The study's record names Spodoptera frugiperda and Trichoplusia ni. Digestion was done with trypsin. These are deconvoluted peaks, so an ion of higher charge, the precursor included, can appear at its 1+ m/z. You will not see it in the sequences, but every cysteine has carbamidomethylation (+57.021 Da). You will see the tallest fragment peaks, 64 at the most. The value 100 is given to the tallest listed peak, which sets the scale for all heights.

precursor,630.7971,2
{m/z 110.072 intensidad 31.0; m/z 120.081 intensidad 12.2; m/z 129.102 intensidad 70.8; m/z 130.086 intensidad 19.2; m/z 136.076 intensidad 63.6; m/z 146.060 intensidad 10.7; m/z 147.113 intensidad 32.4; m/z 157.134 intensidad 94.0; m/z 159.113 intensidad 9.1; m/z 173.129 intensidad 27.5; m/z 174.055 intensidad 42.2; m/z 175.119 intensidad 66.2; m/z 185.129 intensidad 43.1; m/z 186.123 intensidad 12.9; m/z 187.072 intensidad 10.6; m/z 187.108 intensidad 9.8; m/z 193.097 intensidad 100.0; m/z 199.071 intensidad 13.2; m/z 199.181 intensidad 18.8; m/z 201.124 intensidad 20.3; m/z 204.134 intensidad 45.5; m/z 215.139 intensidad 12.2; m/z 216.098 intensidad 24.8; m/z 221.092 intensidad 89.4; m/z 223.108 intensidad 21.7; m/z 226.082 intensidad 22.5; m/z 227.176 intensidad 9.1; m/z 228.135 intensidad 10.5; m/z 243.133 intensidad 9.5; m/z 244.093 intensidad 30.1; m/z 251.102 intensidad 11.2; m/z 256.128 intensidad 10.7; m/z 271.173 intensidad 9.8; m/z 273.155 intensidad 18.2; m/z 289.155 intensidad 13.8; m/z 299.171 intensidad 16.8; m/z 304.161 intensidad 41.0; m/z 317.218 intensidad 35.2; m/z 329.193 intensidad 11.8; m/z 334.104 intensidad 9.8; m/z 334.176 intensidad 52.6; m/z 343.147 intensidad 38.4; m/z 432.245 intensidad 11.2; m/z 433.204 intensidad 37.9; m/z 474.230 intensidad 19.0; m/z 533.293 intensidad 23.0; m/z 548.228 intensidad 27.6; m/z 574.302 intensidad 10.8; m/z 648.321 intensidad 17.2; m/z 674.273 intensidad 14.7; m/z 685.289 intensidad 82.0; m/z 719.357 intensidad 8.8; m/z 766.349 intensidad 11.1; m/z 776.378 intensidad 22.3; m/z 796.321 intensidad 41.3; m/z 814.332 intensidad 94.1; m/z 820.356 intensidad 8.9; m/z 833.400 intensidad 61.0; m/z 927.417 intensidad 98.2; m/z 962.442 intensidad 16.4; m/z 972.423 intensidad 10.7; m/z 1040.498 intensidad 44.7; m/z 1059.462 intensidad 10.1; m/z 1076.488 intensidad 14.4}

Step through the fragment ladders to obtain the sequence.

The precursor appears at m/z 630.7971 with charge 2+; its neutral mass is 1259.580 Da.

Take water plus a proton (19.018) as the start and read the y series from the C-terminus:
y1 175.119: +156.101 = R
y2 304.161: +129.042 = E
y3 433.204: +129.043 = E
y4 548.228: +115.024 = D
y5 685.289: +137.061 = H
y6 814.332: +129.043 = E
y7 927.417: +113.085 = L/I
y8 1040.498: +113.081 = L/I
The whole peptide (MH+) lies 220.09 above the last y ion, matching possibly G + Y (order not shown)

For the b series, read from the N-terminus and start from a proton (1.007):
b2 221.092: +220.085 = possibly G + Y (order not shown)
b3 334.176: +113.084 = L/I

From these steps alone: [gap 220.085]LLEHDEER. Mass does not tell L from I, so L stands for either.

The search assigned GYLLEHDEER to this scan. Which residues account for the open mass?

GY weighs 220.085, for the gap of 220.085.
The whole peptide comes to 1259.578 Da, against 1259.580 measured.

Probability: 0.99
Assignments:
193.097: a2
927.417: y7
814.332: y6
221.092: b2
685.289: y5
175.119: y1
136.076: Y immonium
334.176: b3
1040.498: y8
796.321: y6-H2O
304.161: y2
343.147: y5^2
433.204: y3
110.072: H immonium
548.228: y4
199.181: int(LL-CO)
215.139: int(LE-CO)
243.133: int(LE)
227.176: int(LL)